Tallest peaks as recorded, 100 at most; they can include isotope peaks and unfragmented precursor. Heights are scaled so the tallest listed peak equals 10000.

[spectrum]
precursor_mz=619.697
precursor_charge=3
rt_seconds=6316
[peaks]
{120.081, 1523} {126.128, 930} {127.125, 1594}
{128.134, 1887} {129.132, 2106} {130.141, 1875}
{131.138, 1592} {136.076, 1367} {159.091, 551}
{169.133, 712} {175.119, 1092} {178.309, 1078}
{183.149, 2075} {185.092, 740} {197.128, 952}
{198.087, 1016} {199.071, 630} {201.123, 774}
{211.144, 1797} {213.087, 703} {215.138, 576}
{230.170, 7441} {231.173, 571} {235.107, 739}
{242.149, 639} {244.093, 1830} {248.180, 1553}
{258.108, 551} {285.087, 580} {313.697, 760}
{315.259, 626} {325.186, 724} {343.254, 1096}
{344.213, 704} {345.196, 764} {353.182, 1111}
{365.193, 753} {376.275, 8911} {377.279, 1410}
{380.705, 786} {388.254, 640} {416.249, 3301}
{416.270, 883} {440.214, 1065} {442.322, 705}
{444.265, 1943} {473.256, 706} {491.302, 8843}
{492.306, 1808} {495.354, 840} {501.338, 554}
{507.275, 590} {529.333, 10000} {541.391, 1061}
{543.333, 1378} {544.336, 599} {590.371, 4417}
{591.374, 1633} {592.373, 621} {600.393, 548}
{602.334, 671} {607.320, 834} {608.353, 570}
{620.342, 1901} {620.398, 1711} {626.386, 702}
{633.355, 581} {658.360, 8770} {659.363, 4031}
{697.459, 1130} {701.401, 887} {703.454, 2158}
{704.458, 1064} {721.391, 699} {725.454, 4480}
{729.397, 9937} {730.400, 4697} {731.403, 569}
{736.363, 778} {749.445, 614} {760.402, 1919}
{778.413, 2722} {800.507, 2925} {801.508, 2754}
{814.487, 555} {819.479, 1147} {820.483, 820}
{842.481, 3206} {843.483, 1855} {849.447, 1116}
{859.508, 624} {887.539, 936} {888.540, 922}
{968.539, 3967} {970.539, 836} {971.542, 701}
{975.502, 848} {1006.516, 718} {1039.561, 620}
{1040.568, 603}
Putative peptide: [+229.1629]-DVVDALQSPLVDK[+229.1629]
Probability correct: 99%
Elemental formula: C77[13C]8H143N17[15N]2O26; Theoretical neutral mass: 1856.0661 Da; Explained intensity: 56%; Protein: Acyl-coenzyme A thioesterase 1 (Acot1, O55137); Residues: 291-303; Organism: Mus musculus; Measured neutral mass: 1856.069 Da
Fragment annotation:
126.128	reporter ion
127.125	reporter ion
128.134	reporter ion
129.132	reporter ion
130.141	reporter ion
131.138	reporter ion
230.170	cleaved tag
231.173	cleaved tag isotope
345.196	b1
376.275	y1
377.279	y1 isotope
416.270	a2
444.265	b2
491.302	y2
492.306	y2 isotope
543.333	b3
544.336	b3 isotope
590.371	y3
591.374	y3 isotope
592.373	y3 2nd isotope
658.360	b4
659.363	b4 isotope
701.401	a5
703.454	y4
704.458	y4 isotope
729.397	b5
730.400	b5 isotope
731.403	b5 2nd isotope
800.507	y5
801.508	y5 isotope
814.487	a6
842.481	b6
843.483	b6 isotope
887.539	y6
888.540	y6 isotope
970.539	b7
971.542	b7 isotope
1039.561	b8-H2O
1040.568	b8-H2O isotope

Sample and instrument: The analysed material came from Mus musculus. Recorded for this sample: material: jejunal tissue. The peptides result from digestion with trypsin. Spectra were acquired by HCD fragmentation; the instrument was Orbitrap Fusion Lumos.